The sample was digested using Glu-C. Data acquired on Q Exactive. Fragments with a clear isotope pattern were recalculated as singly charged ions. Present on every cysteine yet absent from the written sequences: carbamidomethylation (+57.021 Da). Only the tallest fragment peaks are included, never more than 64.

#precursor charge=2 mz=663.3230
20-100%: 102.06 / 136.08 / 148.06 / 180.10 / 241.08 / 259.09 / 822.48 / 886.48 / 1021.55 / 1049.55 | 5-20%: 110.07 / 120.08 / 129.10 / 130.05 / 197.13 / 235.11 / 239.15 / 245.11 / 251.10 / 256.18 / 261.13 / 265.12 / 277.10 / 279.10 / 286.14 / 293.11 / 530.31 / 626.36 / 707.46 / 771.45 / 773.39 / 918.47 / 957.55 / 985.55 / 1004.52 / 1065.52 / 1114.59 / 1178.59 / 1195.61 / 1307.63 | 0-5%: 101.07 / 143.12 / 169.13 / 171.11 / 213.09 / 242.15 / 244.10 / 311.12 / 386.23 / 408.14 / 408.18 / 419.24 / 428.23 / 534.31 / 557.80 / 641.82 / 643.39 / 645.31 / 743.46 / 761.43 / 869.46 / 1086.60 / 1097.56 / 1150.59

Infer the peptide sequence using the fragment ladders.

Precursor m/z 663.3230, charge 2+, neutral mass 1324.631 Da.

y-ion ladder, read starting at the C-terminus, from H2O plus a proton (19.018):
y1 148.06: +129.04 = E
y2 277.10: +129.04 = E
y(n) 1065.52: +788.42 = a gap of unknown composition
Step from the last y ion to MH+: 260.12 = a gap (could be L/I + M(+15.99), or P + Y, in either order)

From the N-terminus, the b series, with one proton (1.007) as its origin:
b2 261.13: +260.12 = a gap (could be L/I + M(+15.99), or P + Y, in either order)
b4 530.31: +269.18 = a gap (could be L/I + R, in either order)
b5 643.39: +113.08 = L/I
b6 771.45: +128.06 = Q
b7 886.48: +115.03 = D
b8 1049.55: +163.07 = Y
b9 1178.59: +129.04 = E
From the last b ion up to MH+ less water: 129.04 = E

Putting the steps together: (260.12 Da)(269.18 Da)LQDYEE. This is not a full sequence. L = Leu or Ile.

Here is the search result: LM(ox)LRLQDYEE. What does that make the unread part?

LM(ox) weighs 260.119, for the gap of 260.12.
LR weighs 269.185, for the gap of 269.18.
Calculated mass 1324.633 Da; observed 1324.631 Da.

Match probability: 99%
Peaks accounted for: 886.48 is b7 | 136.08 is immonium Y | 259.09 is y2-18 | 148.06 is y1 | 822.48 is b7-64 | 102.06 is immonium E | 1021.55 is a8 | 1049.55 is b8 | 130.05 is y1-18 | 251.10 is internal DY-28 | 1065.52 is y8 | 771.45 is b6 | 261.13 is b2 | 985.55 is b8-64 | 293.11 is internal YE | 1114.59 is b9-64 | 1178.59 is b9 | 265.12 is internal YE-28 | 530.31 is b4 | 279.10 is internal DY | 707.46 is b6-64 | 277.10 is y2 | 197.13 is b2-64 | 643.39 is b5 | 869.46 is b7-17 | 101.07 is immonium Q | 1150.59 is a9 | 242.15 is internal LQ | 743.46 is a6 | 386.23 is b6(2+) | 408.14 is internal DYE